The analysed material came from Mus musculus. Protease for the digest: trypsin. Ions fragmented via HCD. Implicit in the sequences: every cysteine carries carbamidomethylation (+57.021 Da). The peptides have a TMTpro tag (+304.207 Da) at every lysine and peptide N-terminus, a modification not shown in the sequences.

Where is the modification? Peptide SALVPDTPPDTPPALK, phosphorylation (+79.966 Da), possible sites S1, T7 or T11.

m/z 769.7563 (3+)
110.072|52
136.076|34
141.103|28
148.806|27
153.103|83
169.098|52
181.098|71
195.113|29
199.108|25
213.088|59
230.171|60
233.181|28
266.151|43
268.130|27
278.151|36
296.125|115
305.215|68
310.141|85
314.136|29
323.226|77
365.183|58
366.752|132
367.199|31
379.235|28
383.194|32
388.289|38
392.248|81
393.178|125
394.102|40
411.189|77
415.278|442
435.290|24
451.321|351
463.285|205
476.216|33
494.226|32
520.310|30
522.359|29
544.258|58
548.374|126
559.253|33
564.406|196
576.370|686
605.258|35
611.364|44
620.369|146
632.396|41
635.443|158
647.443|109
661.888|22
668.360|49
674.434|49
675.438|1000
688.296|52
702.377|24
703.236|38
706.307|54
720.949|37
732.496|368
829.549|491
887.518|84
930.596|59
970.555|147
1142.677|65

A fit to y9++ at 620.369, y6 at 930.596 and y8 at 1142.677 is obtained with T7 and not with T11. The signal assigned to b2 at 463.285, b3 at 576.370 and b4 at 675.438 is compatible with T7 and not with S1. The site is T7: SALVPDT[+79.9663]PPDTPPALK.

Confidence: very high, 99%
Peak identities:
- 141.10: int(PA-CO)
- 169.10: int(PA)
- 181.10: int(TP-H2O)
- 195.11: int(PP)
- 199.11: int(TP)
- 213.09: int(PD)
- 266.15: int(PPA)
- 296.13: int(PDT-H2O)
- 305.22: tag ion
- 310.14: int(PPD)
- 314.14: int(PDT)
- 366.75: y4++
- 367.20: int(TPPA)
- 379.24: int(PPAL)
- 392.25: b1
- 394.10: int(PDT[+79.9663])
- 411.19: int(PPDT)
- 415.28: y5++
- 435.29: a2
- 451.32: y1
- 463.29: b2
- 548.37: a3
- 564.41: y2
- 576.37: b3
- 611.36: y9-H2O++
- 620.37: y9++
- 635.44: y3
- 647.44: a4
- 661.89: y10-H3PO4++
- 675.44: b4
- 703.24: int(PDT[+79.9663]PPD)
- 732.50: y4
- 829.55: y5
- 887.52: b6
- 930.60: y6
- 970.56: b7-H3PO4
- 1142.68: y8